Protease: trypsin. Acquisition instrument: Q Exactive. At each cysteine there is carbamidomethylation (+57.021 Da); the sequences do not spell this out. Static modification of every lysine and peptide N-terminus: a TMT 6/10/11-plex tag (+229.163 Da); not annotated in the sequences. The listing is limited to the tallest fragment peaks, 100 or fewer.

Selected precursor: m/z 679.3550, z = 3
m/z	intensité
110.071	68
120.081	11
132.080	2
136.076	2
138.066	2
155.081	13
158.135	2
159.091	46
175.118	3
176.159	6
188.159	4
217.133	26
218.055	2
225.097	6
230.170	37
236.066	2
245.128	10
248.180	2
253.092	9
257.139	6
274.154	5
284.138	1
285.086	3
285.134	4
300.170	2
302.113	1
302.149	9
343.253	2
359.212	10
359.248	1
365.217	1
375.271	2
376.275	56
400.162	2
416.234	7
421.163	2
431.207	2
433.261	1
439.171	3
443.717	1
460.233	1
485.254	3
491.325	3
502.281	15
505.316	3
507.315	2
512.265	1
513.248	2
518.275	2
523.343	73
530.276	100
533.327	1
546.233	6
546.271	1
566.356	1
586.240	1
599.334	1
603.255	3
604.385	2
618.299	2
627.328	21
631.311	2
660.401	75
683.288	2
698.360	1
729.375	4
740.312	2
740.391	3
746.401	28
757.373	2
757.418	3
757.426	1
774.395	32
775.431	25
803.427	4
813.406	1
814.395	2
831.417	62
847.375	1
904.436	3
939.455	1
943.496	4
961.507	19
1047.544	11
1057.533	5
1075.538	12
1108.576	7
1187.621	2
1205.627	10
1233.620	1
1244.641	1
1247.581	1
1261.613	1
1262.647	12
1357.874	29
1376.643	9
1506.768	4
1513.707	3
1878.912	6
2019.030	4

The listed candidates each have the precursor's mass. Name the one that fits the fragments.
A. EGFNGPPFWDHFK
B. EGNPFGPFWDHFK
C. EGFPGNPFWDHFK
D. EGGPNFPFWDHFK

The answer is EGNPFGPFWDHFK, option B.

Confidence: confident, 99%
Annotation: 110.071 H immonium, 120.081 F immonium, 155.081 internal-GP, 159.091 W immonium, 217.133 internal-PF-CO, 225.097 internal-DH-CO, 230.170 intact tag, 245.128 internal-PF, 253.092 internal-DH, 257.139 internal-HF-CO, 285.134 internal-HF, 302.113 internal-WD, 302.149 internal-PFG, 359.212 b1, 359.248 y1-NH3, 376.275 y1, 400.162 internal-DHF, 416.234 b2, 431.207 internal-PFW, 439.171 internal-WDH, 502.281 a3, 512.265 b3-H2O, 513.248 b3-NH3, 523.343 y2, 530.276 b3, 546.233 internal-PFWD, 546.271 internal-PFGPF, 586.240 internal-FWDH, 599.334 a4, 627.328 b4, 660.401 y3, 683.288 internal-PFWDH, 746.401 a5, 757.373 b5-NH3, 757.418 y4-H2O, 774.395 b5, 775.431 y4, 803.427 a6, 813.406 b6-H2O, 814.395 b6-NH3, 831.417 b6, 943.496 y5-H2O, 961.507 y5, 1047.544 a8, 1057.533 b8-H2O, 1075.538 b8, 1108.576 y6, 1187.621 y7-H2O, 1205.627 y7, 1233.620 a9, 1244.641 y8-H2O, 1261.613 b9, 1262.647 y8, 1376.643 b10, 1506.768 y10, 1513.707 b11